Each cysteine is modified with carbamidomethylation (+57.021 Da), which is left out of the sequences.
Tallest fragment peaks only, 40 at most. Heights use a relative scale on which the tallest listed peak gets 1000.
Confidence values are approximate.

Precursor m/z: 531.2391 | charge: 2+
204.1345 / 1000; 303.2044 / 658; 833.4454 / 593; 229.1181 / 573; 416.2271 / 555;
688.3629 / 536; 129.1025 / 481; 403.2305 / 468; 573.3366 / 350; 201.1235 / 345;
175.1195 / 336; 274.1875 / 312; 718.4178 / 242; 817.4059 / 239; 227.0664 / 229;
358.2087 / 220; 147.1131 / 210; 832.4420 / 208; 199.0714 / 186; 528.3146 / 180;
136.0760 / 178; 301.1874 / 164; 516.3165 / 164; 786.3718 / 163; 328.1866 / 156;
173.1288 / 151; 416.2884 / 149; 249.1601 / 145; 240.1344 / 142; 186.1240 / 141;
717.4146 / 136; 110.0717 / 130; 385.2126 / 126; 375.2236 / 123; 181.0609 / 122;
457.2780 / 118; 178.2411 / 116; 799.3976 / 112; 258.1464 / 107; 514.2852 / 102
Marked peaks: 175.1195 -> y1 +R, 274.1875 -> y2 +V, 403.2305 -> y3 +E, 516.3165 -> y4 +I, 573.3366 -> y5 +G, 688.3629 -> y6 +D, 817.4059 -> y7 +E, 799.3976 -> y7-H2O, 227.0664 -> b2-H2O
Plausible peptides:
#1 EDEDGIEVR (confident)
Monoisotopic mass: 1060.4673 Da; Share of listed intensity explained: 26%; Bonds covered: 7 of 8; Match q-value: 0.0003; Measured neutral mass: 1060.464 Da; Residues the ladder does not order: E1-D2

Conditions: Biological source: Moorella thermoacetica ATCC 39073. Recorded for this sample: strain: ATCC 39073. Digestion enzyme: trypsin. Fragmentation: HCD; instrument: Orbitrap Fusion Lumos.